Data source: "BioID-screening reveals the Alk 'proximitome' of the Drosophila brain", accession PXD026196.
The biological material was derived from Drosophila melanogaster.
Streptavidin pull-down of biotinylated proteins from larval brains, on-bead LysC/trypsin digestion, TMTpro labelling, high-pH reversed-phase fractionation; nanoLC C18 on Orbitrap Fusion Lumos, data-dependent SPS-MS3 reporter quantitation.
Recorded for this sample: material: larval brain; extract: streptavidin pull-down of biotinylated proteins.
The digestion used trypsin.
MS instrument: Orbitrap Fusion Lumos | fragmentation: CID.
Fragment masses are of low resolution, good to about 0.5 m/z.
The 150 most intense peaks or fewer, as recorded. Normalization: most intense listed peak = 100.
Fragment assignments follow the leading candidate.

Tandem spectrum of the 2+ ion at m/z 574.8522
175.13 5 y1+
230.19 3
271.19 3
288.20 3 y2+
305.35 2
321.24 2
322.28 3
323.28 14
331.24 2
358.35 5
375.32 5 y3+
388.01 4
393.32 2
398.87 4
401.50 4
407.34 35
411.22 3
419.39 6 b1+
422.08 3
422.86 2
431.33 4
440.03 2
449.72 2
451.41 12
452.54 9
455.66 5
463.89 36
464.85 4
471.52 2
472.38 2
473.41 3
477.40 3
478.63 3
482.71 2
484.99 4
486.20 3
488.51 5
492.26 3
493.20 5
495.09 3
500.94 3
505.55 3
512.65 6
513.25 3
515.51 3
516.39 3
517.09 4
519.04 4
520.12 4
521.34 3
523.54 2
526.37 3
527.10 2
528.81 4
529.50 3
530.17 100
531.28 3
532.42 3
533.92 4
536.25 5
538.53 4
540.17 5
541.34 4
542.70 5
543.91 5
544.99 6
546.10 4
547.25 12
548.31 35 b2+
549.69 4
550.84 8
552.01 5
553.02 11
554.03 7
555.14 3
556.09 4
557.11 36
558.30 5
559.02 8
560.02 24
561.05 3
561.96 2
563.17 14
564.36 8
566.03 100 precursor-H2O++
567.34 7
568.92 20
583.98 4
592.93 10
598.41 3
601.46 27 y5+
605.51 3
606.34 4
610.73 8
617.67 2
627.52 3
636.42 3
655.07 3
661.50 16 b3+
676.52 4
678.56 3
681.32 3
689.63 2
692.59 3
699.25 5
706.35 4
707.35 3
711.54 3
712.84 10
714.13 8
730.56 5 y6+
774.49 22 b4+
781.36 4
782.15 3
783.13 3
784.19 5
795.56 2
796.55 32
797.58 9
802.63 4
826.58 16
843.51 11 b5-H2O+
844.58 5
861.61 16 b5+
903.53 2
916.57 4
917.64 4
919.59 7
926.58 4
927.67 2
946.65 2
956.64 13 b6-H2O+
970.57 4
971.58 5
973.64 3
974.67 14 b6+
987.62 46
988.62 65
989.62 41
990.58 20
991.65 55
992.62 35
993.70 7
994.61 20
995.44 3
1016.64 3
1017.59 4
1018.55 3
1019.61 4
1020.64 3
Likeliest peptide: (tmtpro)-NELLSLR - 95%
Molecular formula: C44[13C]7H90N12[15N]2O15 | Monoisotopic mass: 1147.6886 Da | Precursor error: +1.1 ppm | Explained intensity: 20% | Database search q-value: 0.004 | Measured neutral mass: 1147.690 Da